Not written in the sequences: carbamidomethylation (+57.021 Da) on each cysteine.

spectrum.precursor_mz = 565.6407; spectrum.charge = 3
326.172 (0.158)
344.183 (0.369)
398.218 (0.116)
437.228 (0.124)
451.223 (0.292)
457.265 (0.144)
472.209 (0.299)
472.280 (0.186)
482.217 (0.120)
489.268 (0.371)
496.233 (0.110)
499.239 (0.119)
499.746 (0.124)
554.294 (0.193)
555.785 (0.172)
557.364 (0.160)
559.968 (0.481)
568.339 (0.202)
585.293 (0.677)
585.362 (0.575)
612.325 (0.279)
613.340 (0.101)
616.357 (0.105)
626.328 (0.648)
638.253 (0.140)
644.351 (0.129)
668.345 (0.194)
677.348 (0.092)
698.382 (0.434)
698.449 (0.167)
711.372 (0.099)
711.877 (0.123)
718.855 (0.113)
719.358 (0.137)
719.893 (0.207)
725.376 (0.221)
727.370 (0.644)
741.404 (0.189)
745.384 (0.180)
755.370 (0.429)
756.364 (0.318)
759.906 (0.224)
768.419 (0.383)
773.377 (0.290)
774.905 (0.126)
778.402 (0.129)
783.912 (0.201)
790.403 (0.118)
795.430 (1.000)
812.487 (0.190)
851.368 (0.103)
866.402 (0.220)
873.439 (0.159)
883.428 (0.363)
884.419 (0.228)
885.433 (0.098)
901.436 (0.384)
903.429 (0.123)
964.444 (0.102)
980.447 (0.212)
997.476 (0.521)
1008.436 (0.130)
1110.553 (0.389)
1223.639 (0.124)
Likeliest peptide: KLTEIINQEHENVK (confidence 0.99)
Modified residues: none | Molecular formula: C73H123N21O25 | Theoretical neutral mass: 1693.8999 Da | Precursor mass error: +0.2 ppm | Backbone bonds with an ion: 12 of 13 | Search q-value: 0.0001 | Neutral mass: 1693.900 Da
Fragment annotation:
  326.172 internal-LTE-H2O
  344.183 internal-LTE
  457.265 internal-LTEI
  472.280 b4
  489.268 y4
  499.239 y8++
  499.746 y8++ iso1
  555.785 y9++
  557.364 a5
  559.968 parent-NH3+++
  568.339 b5-NH3
  585.362 b5
  612.325 y10++
  626.328 y5
  668.345 b11++
  698.449 b6
  718.855 y12-NH3++
  719.358 y12-NH3++ iso1
  725.376 b12++
  727.370 y12++
  755.370 y6
  774.905 b13++
  783.912 y13++
  812.487 b7
  866.402 y7-NH3
  883.428 y7
  980.447 y8-NH3
  997.476 y8
  1110.553 y9
  1223.639 y10

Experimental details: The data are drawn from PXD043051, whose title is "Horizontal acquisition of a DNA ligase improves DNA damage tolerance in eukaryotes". The sample derives from Adineta vaga. Experimental condition: material: whole animal soluble protein extract. Proteins were digested with trypsin. Spectrometer: timsTOF Pro.